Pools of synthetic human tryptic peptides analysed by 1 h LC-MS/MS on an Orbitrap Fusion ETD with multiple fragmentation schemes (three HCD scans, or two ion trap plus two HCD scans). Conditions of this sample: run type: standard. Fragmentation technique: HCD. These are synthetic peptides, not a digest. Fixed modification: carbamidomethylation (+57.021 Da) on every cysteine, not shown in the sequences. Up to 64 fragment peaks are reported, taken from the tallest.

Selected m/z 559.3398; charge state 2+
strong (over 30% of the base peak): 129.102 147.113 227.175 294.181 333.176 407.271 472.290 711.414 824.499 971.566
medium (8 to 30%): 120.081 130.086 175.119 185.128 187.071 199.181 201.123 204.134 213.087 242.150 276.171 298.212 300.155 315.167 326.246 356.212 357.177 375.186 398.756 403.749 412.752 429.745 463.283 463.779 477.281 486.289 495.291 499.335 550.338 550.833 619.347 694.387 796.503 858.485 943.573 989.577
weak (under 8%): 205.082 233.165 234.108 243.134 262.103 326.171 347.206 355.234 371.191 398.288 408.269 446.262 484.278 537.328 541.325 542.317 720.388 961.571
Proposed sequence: RLKTPDLFK [near certain]
Mods: none; Molecular formula: C52H88N14O13; Calculated monoisotopic mass: 1116.6655 Da; Precursor error: -0.4 ppm; Explained intensity: 53%; Observed mass: 1116.665 Da
Annotation:
m/z 120.081: immonium F
m/z 129.102: y1-18
m/z 130.086: y1-17
m/z 147.113: y1
m/z 213.087: int(PD)
m/z 276.171: y2-18
m/z 294.181: y2
m/z 326.171: int(PDL)
m/z 347.206: b6-18^2
m/z 356.212: b6^2
m/z 398.288: b3
m/z 403.749: b7-18^2
m/z 412.752: b7^2
m/z 477.281: b8-18^2
m/z 486.289: b8^2
m/z 499.335: b4
m/z 550.338: parent-18^2
m/z 619.347: y5
m/z 694.387: b6-17
m/z 711.414: b6
m/z 720.388: y6
m/z 796.503: a7
m/z 824.499: b7
m/z 943.573: a8
m/z 961.571: y8
m/z 971.566: b8